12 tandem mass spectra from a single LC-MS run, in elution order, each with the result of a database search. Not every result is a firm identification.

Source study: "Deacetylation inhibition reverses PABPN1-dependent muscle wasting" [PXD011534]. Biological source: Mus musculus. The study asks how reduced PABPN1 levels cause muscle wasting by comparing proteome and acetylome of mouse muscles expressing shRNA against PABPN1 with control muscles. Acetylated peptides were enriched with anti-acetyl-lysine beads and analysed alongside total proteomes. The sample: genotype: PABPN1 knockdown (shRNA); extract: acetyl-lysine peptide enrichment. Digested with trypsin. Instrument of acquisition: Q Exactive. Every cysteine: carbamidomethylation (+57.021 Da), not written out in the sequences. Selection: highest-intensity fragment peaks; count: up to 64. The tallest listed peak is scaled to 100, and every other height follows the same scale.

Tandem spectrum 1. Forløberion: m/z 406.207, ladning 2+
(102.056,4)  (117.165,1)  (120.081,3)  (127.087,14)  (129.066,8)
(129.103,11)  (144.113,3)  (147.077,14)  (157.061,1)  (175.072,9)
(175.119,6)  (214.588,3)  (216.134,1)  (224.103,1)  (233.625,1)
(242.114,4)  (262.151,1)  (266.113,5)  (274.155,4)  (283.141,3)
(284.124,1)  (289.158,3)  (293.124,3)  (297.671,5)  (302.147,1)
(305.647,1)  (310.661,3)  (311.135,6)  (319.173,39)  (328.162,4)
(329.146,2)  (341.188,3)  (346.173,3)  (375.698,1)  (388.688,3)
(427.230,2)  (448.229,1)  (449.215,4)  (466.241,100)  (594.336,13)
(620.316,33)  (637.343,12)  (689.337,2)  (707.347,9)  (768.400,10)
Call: SSK[Acetyl]FGSR at M+1, probability 85%
Intensity explained: 50%
Bonds covered: 5 of 6
Labelled peaks:
175.119  y1 +R
262.151  y2 +S
319.173  y3 +G
466.241  y4 +F
233.625  y4^2+
175.072  b2 +SS
302.147  y3-17
448.229  y4-18
449.215  y4-17
157.061  b2-18
147.077  a2
120.081  imm F

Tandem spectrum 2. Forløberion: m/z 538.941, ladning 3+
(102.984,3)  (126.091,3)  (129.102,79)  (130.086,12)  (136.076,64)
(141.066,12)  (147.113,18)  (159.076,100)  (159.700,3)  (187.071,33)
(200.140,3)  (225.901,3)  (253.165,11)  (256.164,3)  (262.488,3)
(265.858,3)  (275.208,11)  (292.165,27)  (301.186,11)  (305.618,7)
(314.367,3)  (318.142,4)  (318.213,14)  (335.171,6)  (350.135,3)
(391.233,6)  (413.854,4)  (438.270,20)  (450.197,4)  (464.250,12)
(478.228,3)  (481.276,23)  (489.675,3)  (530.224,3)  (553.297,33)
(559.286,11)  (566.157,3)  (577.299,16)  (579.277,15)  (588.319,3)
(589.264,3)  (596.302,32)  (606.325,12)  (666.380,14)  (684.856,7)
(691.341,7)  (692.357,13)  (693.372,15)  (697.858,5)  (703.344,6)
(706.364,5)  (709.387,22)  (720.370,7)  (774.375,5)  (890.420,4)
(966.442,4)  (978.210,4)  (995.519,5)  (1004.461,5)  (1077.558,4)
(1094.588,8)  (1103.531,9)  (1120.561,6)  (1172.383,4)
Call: DAYKVNTNLDYK[Carbamyl]K, probability 90%
Intensity explained: 68%
Bonds covered: 10 of 12
Labelled peaks:
147.113  y1 +K
318.213  y2 +K[Carbamyl]
481.276  y3 +Y
596.302  y4 +D
709.387  y5 +L
187.071  b2 +DA
350.135  b3 +Y
478.228  b4 +K
577.299  b5 +V
691.341  b6 +N
129.102  y1-18
130.086  y1-17
301.186  y2-17
464.250  y3-17
579.277  y4-17
692.357  y5-17
1120.561  y9-17
706.364  y11-17^2+
559.286  b5-18
774.375  b7-18
159.076  a2
292.165  internal YK
335.171  internal YK[Carbamyl]
391.233  internal YKV
450.197  internal DYK[Carbamyl]
136.076  imm Y

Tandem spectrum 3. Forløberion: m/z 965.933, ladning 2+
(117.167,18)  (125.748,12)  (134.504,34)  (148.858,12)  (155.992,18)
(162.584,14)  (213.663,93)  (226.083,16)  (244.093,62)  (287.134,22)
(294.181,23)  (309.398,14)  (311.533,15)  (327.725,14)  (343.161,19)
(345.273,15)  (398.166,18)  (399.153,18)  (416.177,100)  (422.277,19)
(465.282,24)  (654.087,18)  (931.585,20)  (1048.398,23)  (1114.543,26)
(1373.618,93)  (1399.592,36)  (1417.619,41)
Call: ATNEVGSDTCACTVK[Acetyl]FK at M+1, probability 55% / ATNEVGSDTCACTVKFK[Acetyl] at M+1, probability 5%
The site of the modification is ambiguous.
Labelled peaks (top candidate):
294.181  y2 +FK
287.134  b3 +ATN
416.177  b4 +E
398.166  b4-18
399.153  b4-17
343.161  internal NEV

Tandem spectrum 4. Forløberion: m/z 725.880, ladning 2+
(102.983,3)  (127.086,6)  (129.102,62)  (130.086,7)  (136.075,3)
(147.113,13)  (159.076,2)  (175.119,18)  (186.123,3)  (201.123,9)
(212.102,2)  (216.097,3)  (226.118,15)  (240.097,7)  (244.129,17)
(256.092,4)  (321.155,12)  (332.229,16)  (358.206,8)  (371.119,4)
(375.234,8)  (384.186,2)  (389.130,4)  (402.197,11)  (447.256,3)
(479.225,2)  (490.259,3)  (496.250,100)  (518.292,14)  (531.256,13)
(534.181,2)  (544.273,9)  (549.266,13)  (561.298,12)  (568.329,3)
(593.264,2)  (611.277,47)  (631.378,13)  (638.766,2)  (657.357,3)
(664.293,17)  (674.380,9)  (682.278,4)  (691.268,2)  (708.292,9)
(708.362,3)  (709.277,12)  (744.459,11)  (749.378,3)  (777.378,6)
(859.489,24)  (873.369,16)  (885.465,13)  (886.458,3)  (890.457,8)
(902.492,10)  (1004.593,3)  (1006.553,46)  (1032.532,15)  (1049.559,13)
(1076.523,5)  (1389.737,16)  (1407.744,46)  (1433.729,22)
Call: ASDKFDIIADGK[Carbamyl]K, probability 85%
Intensity explained: 34%
Bonds covered: 9 of 12
Labelled peaks:
147.113  y1 +K
375.234  y3 +GK[Carbamyl]
490.259  y4 +D
561.298  y5 +A
674.380  y6 +I
902.492  y8 +DI
1049.559  y9 +F
159.076  b2 +AS
402.197  b4 +DK
549.266  b5 +F
664.293  b6 +D
777.378  b7 +I
890.457  b8 +I
1076.523  b10 +AD
129.102  y1-18
130.086  y1-17
358.206  y3-17
544.273  y5-17
657.357  y6-17
885.465  y8-17
1032.532  y9-17
256.092  b3-18
384.186  b4-18
531.256  b5-18
749.378  a7

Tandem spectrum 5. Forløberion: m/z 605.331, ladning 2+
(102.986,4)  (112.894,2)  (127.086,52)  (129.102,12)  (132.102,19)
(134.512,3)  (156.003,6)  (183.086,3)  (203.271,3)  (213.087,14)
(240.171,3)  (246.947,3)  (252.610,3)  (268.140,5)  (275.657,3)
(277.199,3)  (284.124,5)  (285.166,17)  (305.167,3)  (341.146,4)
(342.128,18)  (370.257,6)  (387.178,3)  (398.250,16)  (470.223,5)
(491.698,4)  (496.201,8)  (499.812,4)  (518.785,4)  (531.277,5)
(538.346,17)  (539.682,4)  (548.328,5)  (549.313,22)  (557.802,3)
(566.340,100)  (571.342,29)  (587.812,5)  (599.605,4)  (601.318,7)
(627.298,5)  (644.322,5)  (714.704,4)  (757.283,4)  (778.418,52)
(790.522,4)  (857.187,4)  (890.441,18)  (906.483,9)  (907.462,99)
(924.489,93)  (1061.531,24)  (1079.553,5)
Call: QRLPAPDEK[Acetyl]I at M+1, probability 99%
Intensity explained: 55%
Bonds covered: 6 of 9
Labelled peaks:
132.102  y1 +I
285.166  b2 +QR
398.250  b3 +L
566.340  b5 +PA
778.418  b7 +PD
907.462  b8 +E
906.483  y8-18
268.140  b2-17
548.328  b5-18
549.313  b5-17
890.441  b8-17
370.257  a3
538.346  a5
213.087  internal PD
284.124  internal APD
342.128  internal PDE

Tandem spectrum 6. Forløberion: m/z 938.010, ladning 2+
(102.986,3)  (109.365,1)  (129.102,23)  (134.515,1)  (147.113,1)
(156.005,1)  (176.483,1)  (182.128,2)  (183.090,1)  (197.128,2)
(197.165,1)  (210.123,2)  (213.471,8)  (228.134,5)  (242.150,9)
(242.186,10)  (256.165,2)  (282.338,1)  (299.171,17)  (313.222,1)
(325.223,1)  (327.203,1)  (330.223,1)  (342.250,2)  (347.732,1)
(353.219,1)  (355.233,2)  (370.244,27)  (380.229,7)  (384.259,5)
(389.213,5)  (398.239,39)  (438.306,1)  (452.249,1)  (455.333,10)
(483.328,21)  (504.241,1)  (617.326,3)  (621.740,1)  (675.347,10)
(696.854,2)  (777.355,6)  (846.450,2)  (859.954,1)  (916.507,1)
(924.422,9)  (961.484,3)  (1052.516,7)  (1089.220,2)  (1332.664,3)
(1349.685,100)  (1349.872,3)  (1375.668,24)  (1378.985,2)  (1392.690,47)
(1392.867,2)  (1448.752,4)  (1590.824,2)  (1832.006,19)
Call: IK[Acetyl]AAVPSIKFCLDNGAK at M+1, probability 99%
Intensity explained: 39%
Bonds covered: 11 of 16
Labelled peaks:
147.113  y1 +K
389.213  y4 +NGA
504.241  y5 +D
617.326  y6 +L
777.355  y7 +C
924.422  y8 +F
1052.516  y9 +K
1349.685  y12 +PSI
675.347  y12^2+
1448.752  y13 +V
1590.824  y15 +AA
355.233  b3 +IK[Acetyl]A
129.102  y1-18
1332.664  y12-17
242.150  internal AAV

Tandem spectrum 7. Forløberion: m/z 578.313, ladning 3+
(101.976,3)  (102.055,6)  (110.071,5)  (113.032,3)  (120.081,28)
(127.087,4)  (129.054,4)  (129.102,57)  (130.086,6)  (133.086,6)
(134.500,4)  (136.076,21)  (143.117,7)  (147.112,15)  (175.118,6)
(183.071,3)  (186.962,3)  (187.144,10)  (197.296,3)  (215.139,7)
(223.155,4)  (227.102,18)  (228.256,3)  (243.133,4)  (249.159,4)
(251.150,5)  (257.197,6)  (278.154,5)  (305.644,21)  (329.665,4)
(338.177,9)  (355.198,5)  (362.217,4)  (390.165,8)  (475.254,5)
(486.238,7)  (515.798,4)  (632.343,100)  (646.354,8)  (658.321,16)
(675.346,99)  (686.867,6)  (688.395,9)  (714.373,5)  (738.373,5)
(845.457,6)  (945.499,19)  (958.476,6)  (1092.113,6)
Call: KKPEYLEGLPEK[Acetyl]MK at M+1, probability 55%
Labelled peaks:
147.112  y1 +K
278.154  y2 +M
738.373  y12^2+
257.197  b2 +KK
129.102  b2^2+
646.354  b5 +PEY
945.499  b8 +LEG
130.086  y1-17
355.198  internal KPE
390.165  internal PEY
102.055  imm E
136.076  imm Y
143.117  imm K(ac)

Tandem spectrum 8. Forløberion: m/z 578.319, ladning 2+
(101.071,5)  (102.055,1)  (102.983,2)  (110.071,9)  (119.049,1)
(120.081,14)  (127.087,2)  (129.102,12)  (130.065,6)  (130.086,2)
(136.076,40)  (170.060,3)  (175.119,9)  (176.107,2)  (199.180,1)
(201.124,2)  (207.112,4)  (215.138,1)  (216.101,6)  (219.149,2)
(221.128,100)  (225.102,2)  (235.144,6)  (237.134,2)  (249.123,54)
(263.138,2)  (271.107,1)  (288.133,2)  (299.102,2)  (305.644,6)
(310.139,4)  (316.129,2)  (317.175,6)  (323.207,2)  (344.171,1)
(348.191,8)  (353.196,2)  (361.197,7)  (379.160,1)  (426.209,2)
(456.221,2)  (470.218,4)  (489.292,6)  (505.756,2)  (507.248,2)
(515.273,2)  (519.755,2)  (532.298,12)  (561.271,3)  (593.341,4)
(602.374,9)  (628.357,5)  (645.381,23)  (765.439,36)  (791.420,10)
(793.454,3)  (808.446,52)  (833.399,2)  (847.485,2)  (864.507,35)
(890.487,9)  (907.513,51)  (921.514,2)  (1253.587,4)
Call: TFVYLK[Carbamyl]WR, probability 90%
Intensity explained: 65%
Bonds covered: 6 of 7
Labelled peaks:
175.119  y1 +R
361.197  y2 +W
532.298  y3 +K[Carbamyl]
645.381  y4 +L
808.446  y5 +Y
907.513  y6 +V
249.123  b2 +TF
348.191  b3 +V
344.171  y2-17
515.273  y3-17
628.357  y4-17
791.420  y5-17
890.487  y6-17
221.128  a2
235.144  internal VY-28
263.138  internal VY
120.081  imm F
136.076  imm Y

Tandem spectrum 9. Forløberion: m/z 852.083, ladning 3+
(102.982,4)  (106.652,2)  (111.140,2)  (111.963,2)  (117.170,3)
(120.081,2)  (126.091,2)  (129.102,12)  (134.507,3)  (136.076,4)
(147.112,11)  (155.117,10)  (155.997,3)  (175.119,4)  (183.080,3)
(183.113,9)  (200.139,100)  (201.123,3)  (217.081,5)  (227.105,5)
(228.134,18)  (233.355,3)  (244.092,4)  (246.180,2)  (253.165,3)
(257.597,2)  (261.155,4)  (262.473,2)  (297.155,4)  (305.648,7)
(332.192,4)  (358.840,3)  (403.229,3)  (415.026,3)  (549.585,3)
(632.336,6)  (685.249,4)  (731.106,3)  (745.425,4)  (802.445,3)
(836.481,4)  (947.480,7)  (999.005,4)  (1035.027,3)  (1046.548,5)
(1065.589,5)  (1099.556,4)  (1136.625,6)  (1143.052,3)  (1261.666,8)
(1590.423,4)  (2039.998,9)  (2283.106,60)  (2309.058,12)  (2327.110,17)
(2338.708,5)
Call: NISEAEEWYK[Acetyl]SKVSDLTQAANK at M+1, probability 85%
Intensity explained: 48%
Bonds covered: 10 of 21
Labelled peaks:
147.112  y1 +K
261.155  y2 +N
332.192  y3 +A
403.229  y4 +A
632.336  y6 +TQ
745.425  y7 +L
947.480  y9 +SD
1046.548  y10 +V
1261.666  y12 +SK
228.134  b2 +NI
129.102  y1-18
297.155  b3-18
200.139  a2
183.113  internal IS-18
201.123  internal IS
217.081  internal SE
126.091  imm K(ac)-17
136.076  imm Y

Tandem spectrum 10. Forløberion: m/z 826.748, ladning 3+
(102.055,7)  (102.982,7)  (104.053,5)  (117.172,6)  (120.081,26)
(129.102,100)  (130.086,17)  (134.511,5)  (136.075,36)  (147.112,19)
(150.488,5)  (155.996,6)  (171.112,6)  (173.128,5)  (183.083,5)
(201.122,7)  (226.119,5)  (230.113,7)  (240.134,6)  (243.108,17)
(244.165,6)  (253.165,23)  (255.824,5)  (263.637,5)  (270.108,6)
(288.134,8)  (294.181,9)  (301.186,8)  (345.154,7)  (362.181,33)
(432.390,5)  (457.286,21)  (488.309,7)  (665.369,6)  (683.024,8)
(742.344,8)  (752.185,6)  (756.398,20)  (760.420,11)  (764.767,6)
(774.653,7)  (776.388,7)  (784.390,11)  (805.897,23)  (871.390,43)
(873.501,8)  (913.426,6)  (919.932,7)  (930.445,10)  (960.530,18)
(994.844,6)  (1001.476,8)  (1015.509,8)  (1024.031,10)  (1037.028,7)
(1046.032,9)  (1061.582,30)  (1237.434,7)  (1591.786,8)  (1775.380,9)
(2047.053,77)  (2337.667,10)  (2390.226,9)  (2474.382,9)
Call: GGAGFPTGLKWSFMNK[Acetyl]PSDGRPK at M+1, probability 60% / GGAGFPTGLK[Acetyl]WSFMNKPSDGRPK at M+1, probability 30%
The site of the modification is ambiguous.
Labelled peaks (top candidate):
147.112  y1 +K
244.165  y2 +P
457.286  y4 +GR
756.398  y7 +PSD
243.108  b4
129.102  y1-18
130.086  y1-17
104.053  imm M
120.081  imm F

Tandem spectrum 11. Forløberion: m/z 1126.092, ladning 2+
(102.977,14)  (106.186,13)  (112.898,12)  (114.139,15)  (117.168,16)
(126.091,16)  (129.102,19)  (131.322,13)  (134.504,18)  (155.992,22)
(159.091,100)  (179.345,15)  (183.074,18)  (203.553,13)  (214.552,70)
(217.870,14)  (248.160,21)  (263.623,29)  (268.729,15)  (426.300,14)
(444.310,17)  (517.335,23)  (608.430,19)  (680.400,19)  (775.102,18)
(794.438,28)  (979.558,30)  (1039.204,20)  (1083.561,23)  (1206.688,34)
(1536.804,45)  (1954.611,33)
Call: LSWTQVSNEVQALNYK[Acetyl]VTK at M+1, probability 20% / LSWTQVSNEVQALN[Deamidated]YK[Acetyl]VTK, probability 15% / LSWTQVSNEVQ[Deamidated]ALNYK[Acetyl]VTK, probability 15% / LSWTQVSN[Deamidated]EVQALNYK[Acetyl]VTK, probability 5%
Either deamidation, or the instrument picked a heavier isotope.
Labelled peaks (top candidate):
248.160  y2 +TK
517.335  y4 +K[Acetyl]V
680.400  y5 +Y
794.438  y6 +N
129.102  y1-18
126.091  imm K(ac)-17
159.091  imm W

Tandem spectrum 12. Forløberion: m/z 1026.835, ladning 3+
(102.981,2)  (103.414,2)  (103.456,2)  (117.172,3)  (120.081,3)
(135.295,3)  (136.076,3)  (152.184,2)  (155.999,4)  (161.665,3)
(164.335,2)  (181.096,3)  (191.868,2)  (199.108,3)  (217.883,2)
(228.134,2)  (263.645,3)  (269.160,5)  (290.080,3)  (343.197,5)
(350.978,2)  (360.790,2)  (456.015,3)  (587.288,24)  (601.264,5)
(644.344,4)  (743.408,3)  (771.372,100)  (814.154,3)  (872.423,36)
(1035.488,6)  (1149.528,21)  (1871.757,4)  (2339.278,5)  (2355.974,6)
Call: AGLTPK[Acetyl]FIDVPTLCEMLNYTPSPSNNR at M+1, probability 60%
Labelled peaks:
587.288  y5
771.372  y7 +PS
872.423  y8 +T
1035.488  y9 +Y
1149.528  y10 +N
343.197  b4
181.096  internal TP-18
199.108  internal TP
228.134  internal LN
290.080  internal CE
601.264  internal PTLCE
120.081  imm F
136.076  imm Y